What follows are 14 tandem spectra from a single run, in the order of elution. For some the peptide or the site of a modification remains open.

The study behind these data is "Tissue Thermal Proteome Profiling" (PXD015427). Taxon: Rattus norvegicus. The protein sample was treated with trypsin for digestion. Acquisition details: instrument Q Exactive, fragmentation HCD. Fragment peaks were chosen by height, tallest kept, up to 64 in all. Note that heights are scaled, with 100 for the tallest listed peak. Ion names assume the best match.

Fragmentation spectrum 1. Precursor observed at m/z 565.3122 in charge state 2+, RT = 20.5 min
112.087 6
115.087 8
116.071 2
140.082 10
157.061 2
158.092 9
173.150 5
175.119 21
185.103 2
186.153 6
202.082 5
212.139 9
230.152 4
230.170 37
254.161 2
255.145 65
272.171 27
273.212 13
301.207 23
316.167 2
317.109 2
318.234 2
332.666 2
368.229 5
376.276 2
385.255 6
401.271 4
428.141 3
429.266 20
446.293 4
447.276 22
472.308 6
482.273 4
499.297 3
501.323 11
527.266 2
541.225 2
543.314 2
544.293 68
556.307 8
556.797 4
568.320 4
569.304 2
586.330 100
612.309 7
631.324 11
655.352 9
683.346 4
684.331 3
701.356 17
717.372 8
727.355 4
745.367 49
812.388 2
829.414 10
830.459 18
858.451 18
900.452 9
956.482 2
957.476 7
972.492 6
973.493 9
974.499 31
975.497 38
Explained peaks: {"y1": 175.119, "y2": 272.171, "y3": 385.255, "y4": 499.297, "y5": 586.330, "y6": 701.356, "y7": 829.414, "b1": 301.207, "b2": 429.266, "b3": 544.293, "b4": 631.324, "b5": 745.367, "b6": 858.451, "y1-NH3": 158.092, "y2-H2O": 254.161, "y2-NH3": 255.145, "y3-NH3": 368.229, "y4-NH3": 482.273, "y5-H2O": 568.320, "y5-NH3": 569.304, "y6-H2O": 683.346, "y6-NH3": 684.331, "y7-NH3": 812.388, "b3-NH3": 527.266, "b5-H2O": 727.355, "a1": 273.212, "a2": 401.271, "a5": 717.372, "a6": 830.459, "precursor-H2O^2": 556.307, "precursor-NH3^2": 556.797, "internal-SN": 202.082, "internal-N[Deamidated]SN": 317.109, "imm R-NH3": 112.087, "cleaved tag": 230.170}
Candidate: [TMT6plex]-AQN[Deamidated]SNLPR (99%)
Stretches of unproven order: none

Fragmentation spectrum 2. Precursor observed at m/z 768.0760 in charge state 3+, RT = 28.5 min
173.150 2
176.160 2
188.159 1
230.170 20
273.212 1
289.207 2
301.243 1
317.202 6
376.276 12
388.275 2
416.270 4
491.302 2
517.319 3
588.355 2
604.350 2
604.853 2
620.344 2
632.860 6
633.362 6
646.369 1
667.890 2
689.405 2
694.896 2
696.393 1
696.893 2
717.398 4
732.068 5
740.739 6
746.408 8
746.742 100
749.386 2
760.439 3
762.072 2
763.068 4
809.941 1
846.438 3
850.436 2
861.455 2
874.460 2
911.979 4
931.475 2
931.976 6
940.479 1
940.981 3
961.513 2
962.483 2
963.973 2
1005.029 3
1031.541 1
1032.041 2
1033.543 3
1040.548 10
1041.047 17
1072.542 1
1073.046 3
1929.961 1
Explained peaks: {"y1": 376.276, "y2": 491.302, "y3": 620.344, "y4": 749.386, "y5": 850.436, "y6^2": 604.350, "b1": 317.202, "b2": 416.270, "b3": 517.319, "b4": 588.355, "b5": 717.398, "b6": 846.438, "a1": 289.207, "a2": 388.275, "a5": 689.405, "precursor-CH4SO^3": 746.408, "precursor-NH3^3": 762.072, "cleaved tag": 230.170, "y6^2+i": 604.853, "precursor-CH4SO^3+i": 746.742}
Candidate: [TMT6plex]-SVTAEETM[Oxidation]K[TMT6plex]TEEDK[TMT6plex] isolated at M+1 (99%)
Stretches of unproven order: T7-M8

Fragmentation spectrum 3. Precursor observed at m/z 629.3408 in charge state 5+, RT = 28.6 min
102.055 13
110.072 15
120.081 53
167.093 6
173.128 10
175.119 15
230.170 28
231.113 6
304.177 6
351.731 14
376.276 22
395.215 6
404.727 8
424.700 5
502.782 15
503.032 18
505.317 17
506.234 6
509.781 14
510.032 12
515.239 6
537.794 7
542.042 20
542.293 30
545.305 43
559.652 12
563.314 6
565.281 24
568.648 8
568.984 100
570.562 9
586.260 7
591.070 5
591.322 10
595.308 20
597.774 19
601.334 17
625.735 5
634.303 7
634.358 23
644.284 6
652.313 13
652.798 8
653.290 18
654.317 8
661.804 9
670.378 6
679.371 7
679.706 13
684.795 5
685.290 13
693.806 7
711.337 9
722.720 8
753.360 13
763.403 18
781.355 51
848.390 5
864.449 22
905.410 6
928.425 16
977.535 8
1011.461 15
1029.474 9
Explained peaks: {"y1": 376.276, "y2": 505.317, "y3": 634.358, "y4": 763.403, "y5": 864.449, "y6": 977.535, "b2^2": 351.731, "b5^2": 537.794, "b6^2": 595.308, "b8^3": 545.305, "b9^3": 568.984, "b10^3": 601.334, "b12^3": 679.371, "precursor-NH3^5": 625.735, "imm E": 102.055, "imm H": 110.072, "cleaved tag": 230.170, "b12^3+i": 679.706}
Candidate: [TMT6plex]-K[TMT6plex]DEENDSK[TMT6plex]APPHELTEEEK[TMT6plex] isolated at M+1 (99%)
Stretches of unproven order: K1-D2, E3-N5, S7-K8, P11-H12

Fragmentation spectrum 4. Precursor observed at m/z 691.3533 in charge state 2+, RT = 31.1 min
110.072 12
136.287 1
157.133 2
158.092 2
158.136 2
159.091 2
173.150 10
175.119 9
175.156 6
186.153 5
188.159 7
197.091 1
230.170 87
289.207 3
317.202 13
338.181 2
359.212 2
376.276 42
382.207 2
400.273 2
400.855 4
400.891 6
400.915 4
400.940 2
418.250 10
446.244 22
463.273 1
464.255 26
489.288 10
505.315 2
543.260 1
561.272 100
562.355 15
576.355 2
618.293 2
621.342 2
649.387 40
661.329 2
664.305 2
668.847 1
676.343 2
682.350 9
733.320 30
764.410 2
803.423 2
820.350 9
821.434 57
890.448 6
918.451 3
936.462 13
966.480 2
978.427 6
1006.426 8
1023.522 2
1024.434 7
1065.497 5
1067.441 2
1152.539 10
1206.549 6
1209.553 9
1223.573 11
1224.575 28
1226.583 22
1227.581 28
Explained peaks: {"y1": 376.276, "y2": 562.355, "y3": 649.387, "y4": 764.410, "y5": 821.434, "y6": 936.462, "y7": 1065.497, "b1": 317.202, "b2": 446.244, "b3": 561.272, "b4": 618.293, "b5": 733.320, "b6": 820.350, "b7": 1006.426, "y5-H2O": 803.423, "y6-H2O": 918.451, "b3-H2O": 543.260, "a1": 289.207, "a2": 418.250, "precursor-H2O^2": 682.350, "imm W": 159.091, "cleaved tag": 230.170}
Candidate: [TMT6plex]-SEN[Deamidated]GDSWK[TMT6plex] (99%)
Stretches of unproven order: none

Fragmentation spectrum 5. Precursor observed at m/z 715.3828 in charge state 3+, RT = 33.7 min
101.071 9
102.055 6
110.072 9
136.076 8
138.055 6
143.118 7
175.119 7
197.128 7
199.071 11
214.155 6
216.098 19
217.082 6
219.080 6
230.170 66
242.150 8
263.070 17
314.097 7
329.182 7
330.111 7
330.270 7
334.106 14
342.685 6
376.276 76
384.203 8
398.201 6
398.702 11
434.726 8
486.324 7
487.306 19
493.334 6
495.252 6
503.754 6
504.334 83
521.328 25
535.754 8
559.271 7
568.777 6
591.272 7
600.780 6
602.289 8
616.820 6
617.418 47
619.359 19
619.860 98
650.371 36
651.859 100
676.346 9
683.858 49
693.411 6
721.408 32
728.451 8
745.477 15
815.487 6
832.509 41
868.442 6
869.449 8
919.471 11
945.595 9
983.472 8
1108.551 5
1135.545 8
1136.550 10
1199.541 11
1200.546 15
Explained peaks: {"y1": 376.276, "y2": 504.334, "y3": 617.418, "y4": 745.477, "y5": 832.509, "y6": 945.595, "b2": 521.328, "b3": 650.371, "b4": 721.408, "b5": 868.442, "b5^2": 434.726, "b6": 983.472, "b7^2": 535.754, "b8": 1199.541, "y2-H2O": 486.324, "y2-NH3": 487.306, "y4-NH3": 728.451, "y5-NH3": 815.487, "b6-CH4SO": 919.471, "b8-CH4SO": 1135.545, "b8-H2O^2": 591.272, "a1": 330.270, "a2": 493.334, "a4": 693.411, "internal-SE-H2O": 199.071, "internal-QL-CO": 214.155, "internal-SQ": 216.098, "internal-SE": 217.082, "internal-AM[Oxidation]": 219.080, "internal-QL": 242.150, "internal-M[Oxidation]D": 263.070, "internal-ISQ": 329.182, "internal-AM[Oxidation]D": 334.106, "imm Q": 101.071, "imm E": 102.055, "imm Y": 136.076, "cleaved tag": 230.170, "b8-CH4SO+i": 1136.550, "b8+i": 1200.546}
Candidate: K[TMT6plex]YEAM[Oxidation]DSEISQLQK[TMT6plex] (90%) / [TMT6plex]-KYEAM[Oxidation]DSEISQLQK[TMT6plex] (5%)
Stretches of unproven order: K1-Y2

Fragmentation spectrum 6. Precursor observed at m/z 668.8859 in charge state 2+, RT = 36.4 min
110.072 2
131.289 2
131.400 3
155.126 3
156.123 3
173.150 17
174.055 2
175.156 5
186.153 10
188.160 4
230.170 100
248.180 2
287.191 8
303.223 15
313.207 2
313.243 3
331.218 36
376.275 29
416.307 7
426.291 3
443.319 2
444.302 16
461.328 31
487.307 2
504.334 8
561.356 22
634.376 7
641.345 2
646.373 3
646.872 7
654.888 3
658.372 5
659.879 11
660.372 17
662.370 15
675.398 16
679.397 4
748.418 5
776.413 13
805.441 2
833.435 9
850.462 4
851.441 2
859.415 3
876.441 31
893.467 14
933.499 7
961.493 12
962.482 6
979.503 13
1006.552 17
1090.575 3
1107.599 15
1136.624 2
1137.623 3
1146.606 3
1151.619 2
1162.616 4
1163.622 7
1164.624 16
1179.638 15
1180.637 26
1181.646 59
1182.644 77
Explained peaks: {"y1": 376.275, "y2": 504.334, "y3": 561.356, "y4": 675.398, "y5": 893.467, "y6": 1006.552, "b1": 331.218, "b2": 444.302, "b3": 662.370, "b4": 776.413, "b5": 833.435, "b6": 961.493, "y2-NH3": 487.307, "y4-NH3": 658.372, "y5-NH3": 876.441, "b2-H2O": 426.291, "a1": 303.223, "a2": 416.307, "a3": 634.376, "a4": 748.418, "a5": 805.441, "a6": 933.499, "precursor-H2O^2": 659.879, "precursor-NH3^2": 660.372, "cleaved tag": 230.170}
Candidate: [TMT6plex]-TLW[Dioxidation]NGQK[TMT6plex] (90%)
Stretches of unproven order: none

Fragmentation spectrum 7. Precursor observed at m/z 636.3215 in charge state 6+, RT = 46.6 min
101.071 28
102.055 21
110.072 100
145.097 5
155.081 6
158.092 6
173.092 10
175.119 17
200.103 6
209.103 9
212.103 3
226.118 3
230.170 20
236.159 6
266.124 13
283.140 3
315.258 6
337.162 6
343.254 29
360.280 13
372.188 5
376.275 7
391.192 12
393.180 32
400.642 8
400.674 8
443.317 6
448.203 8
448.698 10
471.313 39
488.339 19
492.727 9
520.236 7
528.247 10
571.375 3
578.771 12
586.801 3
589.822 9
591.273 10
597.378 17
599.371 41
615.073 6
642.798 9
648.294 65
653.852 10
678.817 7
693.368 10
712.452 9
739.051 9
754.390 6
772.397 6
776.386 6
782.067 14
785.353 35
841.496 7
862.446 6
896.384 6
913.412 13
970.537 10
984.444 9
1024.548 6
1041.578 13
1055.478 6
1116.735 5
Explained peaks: {"y1": 175.119, "y3": 391.192, "y4": 520.236, "y5": 591.273, "y6": 648.294, "y7": 785.353, "y7^2": 393.180, "y8": 913.412, "y9": 984.444, "y9^2": 492.727, "y10": 1055.478, "y10^2": 528.247, "y11^2": 578.771, "y13^2": 642.798, "b1": 343.254, "b2": 471.313, "b3": 599.371, "b4": 712.452, "b5": 841.496, "b6": 970.537, "b7": 1041.578, "b8^2": 589.822, "b9^2": 653.852, "y1-NH3": 158.092, "y8-NH3": 896.384, "y8-H2O^2": 448.203, "y8-NH3^2": 448.698, "b7-NH3": 1024.548, "a1": 315.258, "a2": 443.317, "a3": 571.375, "internal-AT-CO": 145.097, "internal-AT-H2O": 155.081, "internal-AT": 173.092, "internal-QA": 200.103, "internal-AH": 209.103, "internal-HQ": 266.124, "internal-AHQ": 337.162, "internal-TAAQ": 372.188, "imm Q": 101.071, "imm E": 102.055, "imm H": 110.072, "cleaved tag": 230.170}
Candidate: [TMT6plex]-LQQLEEAHQAETEALRHELAGATAAQHGAESER isolated at M+2 (85%) / [TMT6plex]-LQQLEEAHQ[Deamidated]AETEALRHELAGATAAQHGAESER isolated at M+1 (15%)
Stretches of unproven order: A10-A20, G21-A22, S31-E32

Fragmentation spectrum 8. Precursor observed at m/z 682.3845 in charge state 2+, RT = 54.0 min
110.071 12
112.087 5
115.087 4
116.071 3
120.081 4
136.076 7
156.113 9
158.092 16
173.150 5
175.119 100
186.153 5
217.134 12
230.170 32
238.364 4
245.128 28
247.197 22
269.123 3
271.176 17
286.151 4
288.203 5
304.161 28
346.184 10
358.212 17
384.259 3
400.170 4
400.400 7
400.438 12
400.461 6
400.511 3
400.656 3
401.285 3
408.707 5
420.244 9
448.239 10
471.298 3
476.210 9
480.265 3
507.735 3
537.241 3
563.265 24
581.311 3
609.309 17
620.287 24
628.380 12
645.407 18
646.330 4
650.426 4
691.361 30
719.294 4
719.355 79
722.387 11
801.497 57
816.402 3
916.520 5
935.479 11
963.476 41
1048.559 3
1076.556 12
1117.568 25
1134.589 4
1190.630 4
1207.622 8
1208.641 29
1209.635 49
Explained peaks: {"y1": 175.119, "y2": 288.203, "y3": 401.285, "y5": 645.407, "y7": 801.497, "y8": 916.520, "b1": 448.239, "b2": 563.265, "b3": 620.287, "b4": 719.355, "b5": 816.402, "b6": 963.476, "b7": 1076.556, "y1-NH3": 158.092, "y2-NH3": 271.176, "y3-NH3": 384.259, "y5-NH3": 628.380, "a1": 420.244, "a4": 691.361, "a6": 935.479, "a7": 1048.559, "internal-PF-CO": 217.134, "internal-PF": 245.128, "internal-PFI": 358.212, "internal-PFIL": 471.298, "imm R-NH3": 112.087, "imm F": 120.081, "cleaved tag": 230.170}
Candidate: [TMT6plex]-W[Dioxidation]DGVPFILR (90%)
Stretches of unproven order: none

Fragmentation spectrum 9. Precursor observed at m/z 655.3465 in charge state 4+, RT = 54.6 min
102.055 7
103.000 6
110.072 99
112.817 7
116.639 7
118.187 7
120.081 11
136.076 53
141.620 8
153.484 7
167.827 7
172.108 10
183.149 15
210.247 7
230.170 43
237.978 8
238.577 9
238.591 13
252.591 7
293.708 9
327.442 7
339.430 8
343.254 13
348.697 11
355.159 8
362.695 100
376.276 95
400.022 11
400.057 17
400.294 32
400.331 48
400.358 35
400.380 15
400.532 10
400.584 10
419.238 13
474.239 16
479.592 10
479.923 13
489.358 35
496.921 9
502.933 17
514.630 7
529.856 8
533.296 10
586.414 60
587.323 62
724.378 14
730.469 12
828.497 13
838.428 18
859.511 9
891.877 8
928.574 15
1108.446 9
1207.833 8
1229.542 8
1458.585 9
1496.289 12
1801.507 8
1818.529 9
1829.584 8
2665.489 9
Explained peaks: {"y1": 376.276, "y2": 489.358, "y3": 586.414, "y3^2": 293.708, "y5": 730.469, "y6": 859.511, "b2": 474.239, "b3": 587.323, "b4": 724.378, "b4^2": 362.695, "b5^2": 419.238, "imm E": 102.055, "imm H": 110.072, "imm Y": 136.076, "cleaved tag": 230.170}
Candidate: [TMT6plex]-DELHIIEAEAMNYEGSPIK[TMT6plex] isolated at M+1 (98%)
Stretches of unproven order: D1-E2, I6-Y13, G15-S16

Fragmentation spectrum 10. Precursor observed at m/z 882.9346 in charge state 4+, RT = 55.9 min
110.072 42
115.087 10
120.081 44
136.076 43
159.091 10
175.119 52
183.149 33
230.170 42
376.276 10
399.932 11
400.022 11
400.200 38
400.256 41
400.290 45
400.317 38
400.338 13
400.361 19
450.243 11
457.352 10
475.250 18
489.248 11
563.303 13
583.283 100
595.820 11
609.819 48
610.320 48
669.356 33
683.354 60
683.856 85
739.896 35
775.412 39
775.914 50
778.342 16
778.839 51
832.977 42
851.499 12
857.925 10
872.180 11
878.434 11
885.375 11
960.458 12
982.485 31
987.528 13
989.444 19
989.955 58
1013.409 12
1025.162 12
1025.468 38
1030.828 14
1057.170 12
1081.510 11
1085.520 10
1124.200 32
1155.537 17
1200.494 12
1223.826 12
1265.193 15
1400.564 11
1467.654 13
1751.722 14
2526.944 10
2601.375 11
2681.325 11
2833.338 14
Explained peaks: {"y1": 175.119, "y5": 583.283, "y9": 1013.409, "y13^2": 778.342, "y17^2": 989.444, "y19^2": 1081.510, "b3": 563.303, "b6^2": 489.248, "b8^2": 609.819, "b9^2": 683.354, "b10^2": 739.896, "b11^2": 775.412, "b6-NH3": 960.458, "imm F": 120.081, "imm Y": 136.076, "imm W": 159.091, "cleaved tag": 230.170, "b8^2+i": 610.320, "b9^2+i": 683.856, "b11^2+i": 775.914, "y13^2+i": 778.839}
Candidate: [TMT6plex]-EGFREEIQFIAPIPDRAEWGEEDSGYTR isolated at M+2 (90%)
Stretches of unproven order: E1-F3, R4-E6, I7-Q8, P12-D15, R16-W19, G20-D23, S24-T27

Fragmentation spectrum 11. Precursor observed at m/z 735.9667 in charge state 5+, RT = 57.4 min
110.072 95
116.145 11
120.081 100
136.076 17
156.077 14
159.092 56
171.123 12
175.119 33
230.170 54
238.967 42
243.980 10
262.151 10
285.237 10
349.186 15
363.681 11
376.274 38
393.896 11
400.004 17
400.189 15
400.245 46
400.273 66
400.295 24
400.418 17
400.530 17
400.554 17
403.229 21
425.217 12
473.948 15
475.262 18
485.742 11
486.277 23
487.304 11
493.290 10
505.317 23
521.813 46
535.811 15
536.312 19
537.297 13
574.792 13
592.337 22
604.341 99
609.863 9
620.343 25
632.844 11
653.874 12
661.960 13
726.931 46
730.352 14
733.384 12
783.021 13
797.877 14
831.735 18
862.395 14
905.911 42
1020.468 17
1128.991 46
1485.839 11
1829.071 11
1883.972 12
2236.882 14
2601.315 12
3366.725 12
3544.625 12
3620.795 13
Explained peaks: {"y1": 175.119, "y2": 262.151, "y4": 475.262, "y14^2": 797.877, "y15^2": 862.395, "y16^2": 905.911, "b7^2": 486.277, "b8^2": 535.811, "b9^2": 604.341, "b9^3": 403.229, "b10^2": 653.874, "b11^3": 473.948, "imm H": 110.072, "imm F": 120.081, "cleaved tag": 230.170, "b8^2+i": 536.312}
Candidate: [TMT6plex]-SALRGEQVHVLGC[Carbamidomethyl]EVSEEEFREGLGSDVNSR isolated at M+1 (90%)
Stretches of unproven order: S1-Q7, G12-V15, E18-D27, V28-N29

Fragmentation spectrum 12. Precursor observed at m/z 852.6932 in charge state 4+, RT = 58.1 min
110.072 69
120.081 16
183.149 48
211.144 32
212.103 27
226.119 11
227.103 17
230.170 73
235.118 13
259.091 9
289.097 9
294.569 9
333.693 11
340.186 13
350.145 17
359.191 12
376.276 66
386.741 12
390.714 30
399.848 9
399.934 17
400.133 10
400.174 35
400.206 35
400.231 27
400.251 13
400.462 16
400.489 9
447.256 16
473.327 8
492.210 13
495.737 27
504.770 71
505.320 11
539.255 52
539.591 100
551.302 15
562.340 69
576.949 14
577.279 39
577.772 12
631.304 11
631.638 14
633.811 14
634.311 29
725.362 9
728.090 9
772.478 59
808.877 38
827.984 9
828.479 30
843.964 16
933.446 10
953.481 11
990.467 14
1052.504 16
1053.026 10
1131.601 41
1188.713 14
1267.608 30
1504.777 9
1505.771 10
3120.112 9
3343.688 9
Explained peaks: {"y1": 376.276, "y2": 505.320, "y3": 562.340, "y5": 772.478, "y5^2": 386.741, "b4^2": 359.191, "b7": 990.467, "b7^2": 495.737, "b9^2": 633.811, "b12^3": 539.255, "b13^3": 576.949, "b14^3": 631.304, "internal-PHD": 350.145, "internal-PHDIYV": 725.362, "imm H": 110.072, "cleaved tag": 230.170, "b12^3+i": 539.591, "b13^3+i": 577.279, "b14^3+i": 631.638, "b9^2+i": 634.311}
Candidate: [TMT6plex]-TRDDSADYIPHDIYVIGTQEDPLGEK[TMT6plex] isolated at M+2 (90%)
Stretches of unproven order: T1-D4, S5-D7, Y8-I9, P10-D12, V15-D21, P22-L23

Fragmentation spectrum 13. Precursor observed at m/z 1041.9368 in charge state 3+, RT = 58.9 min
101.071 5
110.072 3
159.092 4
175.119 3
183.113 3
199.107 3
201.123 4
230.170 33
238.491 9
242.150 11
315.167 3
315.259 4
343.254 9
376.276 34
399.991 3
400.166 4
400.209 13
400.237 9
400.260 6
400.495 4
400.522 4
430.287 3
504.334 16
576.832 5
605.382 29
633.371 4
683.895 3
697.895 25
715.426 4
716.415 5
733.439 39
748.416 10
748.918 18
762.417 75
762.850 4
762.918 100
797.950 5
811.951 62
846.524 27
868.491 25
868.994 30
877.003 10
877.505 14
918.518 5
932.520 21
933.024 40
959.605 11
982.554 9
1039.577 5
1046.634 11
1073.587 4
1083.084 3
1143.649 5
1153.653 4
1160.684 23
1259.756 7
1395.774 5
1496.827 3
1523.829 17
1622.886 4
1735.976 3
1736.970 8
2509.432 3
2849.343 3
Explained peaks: {"y1": 376.276, "y2": 504.334, "y3": 605.382, "y4": 733.439, "y5": 846.524, "y6": 959.605, "y7": 1046.634, "y8": 1160.684, "y9": 1259.756, "b1": 343.254, "b2": 430.287, "b9^2": 576.832, "b10^2": 633.371, "b11^2": 697.895, "b12": 1523.829, "b12^2": 762.417, "b13": 1622.886, "b13^2": 811.951, "b14": 1735.976, "b14^2": 868.491, "b15^2": 932.520, "y4-H2O": 715.426, "y4-NH3": 716.415, "y8-NH3": 1143.649, "b18-H2O^2": 1073.587, "a1": 315.259, "internal-SL-H2O": 183.113, "internal-PT": 199.107, "internal-SL": 201.123, "internal-LQ": 242.150, "internal-NSL": 315.167, "imm Q": 101.071, "cleaved tag": 230.170, "b12^2+i": 762.918, "b14^2+i": 868.994, "b15^2+i": 933.024, "b14+i": 1736.970}
Candidate: [TMT6plex]-LSPRPTAAELEEVLQVNSLIQTQK[TMT6plex] isolated at M+1 (60%) / [TMT6plex]-LSPRPTAAELEEVLQ[Deamidated]VNSLIQTQK[TMT6plex] (40%)

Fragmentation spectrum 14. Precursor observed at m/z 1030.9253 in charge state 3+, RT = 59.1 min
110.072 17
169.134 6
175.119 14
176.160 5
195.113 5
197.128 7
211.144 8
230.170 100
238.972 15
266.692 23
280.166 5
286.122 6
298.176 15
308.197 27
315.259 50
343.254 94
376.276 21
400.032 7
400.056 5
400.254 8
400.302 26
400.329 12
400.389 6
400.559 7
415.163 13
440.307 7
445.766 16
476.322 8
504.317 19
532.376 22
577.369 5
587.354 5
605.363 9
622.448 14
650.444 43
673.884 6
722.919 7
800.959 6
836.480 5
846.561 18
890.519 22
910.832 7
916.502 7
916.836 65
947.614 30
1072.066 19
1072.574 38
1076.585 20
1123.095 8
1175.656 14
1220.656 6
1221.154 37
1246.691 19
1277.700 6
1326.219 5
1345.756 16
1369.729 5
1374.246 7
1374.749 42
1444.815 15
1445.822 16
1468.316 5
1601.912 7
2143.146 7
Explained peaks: {"y1": 376.276, "y2": 532.376, "y2^2": 266.692, "y6": 890.519, "y6^2": 445.766, "y8": 1076.585, "y9": 1175.656, "y10": 1246.691, "y11": 1345.756, "y12": 1444.815, "y12^2": 722.919, "y14^2": 800.959, "y15^2": 836.480, "y20": 2143.146, "y20^2": 1072.066, "y23^2": 1220.656, "y26^2": 1374.246, "y26^3": 916.502, "b1": 343.254, "b2": 440.307, "b4": 650.444, "b6": 846.561, "b7": 947.614, "a1": 315.259, "a4": 622.448, "internal-PV-CO": 169.134, "internal-PP": 195.113, "internal-PV": 197.128, "internal-PL": 211.144, "internal-PVT-H2O": 280.166, "internal-PGM": 286.122, "internal-PVT": 298.176, "internal-PPL": 308.197, "internal-PGME": 415.163, "internal-PPLPV": 504.317, "internal-PPLPVT": 605.363, "cleaved tag": 230.170, "y26^3+i": 916.836, "y20^2+i": 1072.574, "y23^2+i": 1221.154, "y26^2+i": 1374.749, "y12+i": 1445.822}
Candidate: [TMT6plex]-LPPLPVTPGMEGAGVVVAVGEGVSDRK[TMT6plex] isolated at M+1 (99%)
Stretches of unproven order: P3-L4, P5-V6, P8-G12, G14-V15, G20-E21, G22-D25